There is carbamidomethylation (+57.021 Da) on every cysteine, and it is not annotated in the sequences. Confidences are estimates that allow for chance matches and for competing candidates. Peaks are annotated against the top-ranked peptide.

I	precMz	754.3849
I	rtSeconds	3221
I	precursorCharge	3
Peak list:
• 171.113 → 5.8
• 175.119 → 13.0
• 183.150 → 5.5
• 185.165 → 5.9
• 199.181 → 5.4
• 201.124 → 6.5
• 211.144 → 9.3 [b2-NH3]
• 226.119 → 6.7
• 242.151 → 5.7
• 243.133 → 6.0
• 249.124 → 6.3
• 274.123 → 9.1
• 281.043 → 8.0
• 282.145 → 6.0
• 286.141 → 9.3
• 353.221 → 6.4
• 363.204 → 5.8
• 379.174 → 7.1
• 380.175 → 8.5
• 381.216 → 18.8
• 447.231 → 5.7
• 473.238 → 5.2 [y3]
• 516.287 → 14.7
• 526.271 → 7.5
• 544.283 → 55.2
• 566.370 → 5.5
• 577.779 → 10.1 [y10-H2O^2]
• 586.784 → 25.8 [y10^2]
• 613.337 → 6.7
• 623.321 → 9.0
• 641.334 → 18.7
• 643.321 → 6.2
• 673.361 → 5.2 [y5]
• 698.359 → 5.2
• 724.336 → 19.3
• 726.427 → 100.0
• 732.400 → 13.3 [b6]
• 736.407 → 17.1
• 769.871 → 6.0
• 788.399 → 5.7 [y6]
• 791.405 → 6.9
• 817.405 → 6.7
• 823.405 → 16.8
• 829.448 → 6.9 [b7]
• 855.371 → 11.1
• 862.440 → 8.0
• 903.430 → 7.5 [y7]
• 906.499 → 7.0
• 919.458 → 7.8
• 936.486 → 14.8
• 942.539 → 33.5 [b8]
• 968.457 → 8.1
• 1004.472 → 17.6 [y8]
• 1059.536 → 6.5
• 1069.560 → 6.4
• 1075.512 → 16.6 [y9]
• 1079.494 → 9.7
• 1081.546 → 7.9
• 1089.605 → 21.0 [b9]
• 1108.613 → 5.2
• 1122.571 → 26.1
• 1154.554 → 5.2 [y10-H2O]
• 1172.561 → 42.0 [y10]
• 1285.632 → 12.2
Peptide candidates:
* KVLFEDPLFPATDDSLYYK	probable
Calculated monoisotopic mass: 2260.1304 Da
Error: +1.1 ppm
Explained intensity: 28%
From protein: Calpain-5 (CAPN5, O15484)
Residues: 24-42
Order taken from the database: K1-D6, S15-L16, Y17-K19

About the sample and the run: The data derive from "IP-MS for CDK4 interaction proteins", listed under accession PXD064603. The sample under study is from Homo sapiens. Flag immunoprecipitation-mass spectrometry was used to find proteins that interact with CDK4, seeking deubiquitinases that control CDK4 stability. HEK-293T cells were transfected with Flag-tagged CDK4 or an empty Flag vector and the anti-Flag pull-downs were compared. Sample details: strain: HEK-293T; material: cells; genotype: Flag empty vector; treatment: anti-Flag immunoprecipitation; time: 48 h after transfection; extract: Flag M2-agarose pull-down, SDS-PAGE. Protease: trypsin. The instrument in this experiment was Orbitrap Fusion Lumos; ions were fragmented by HCD.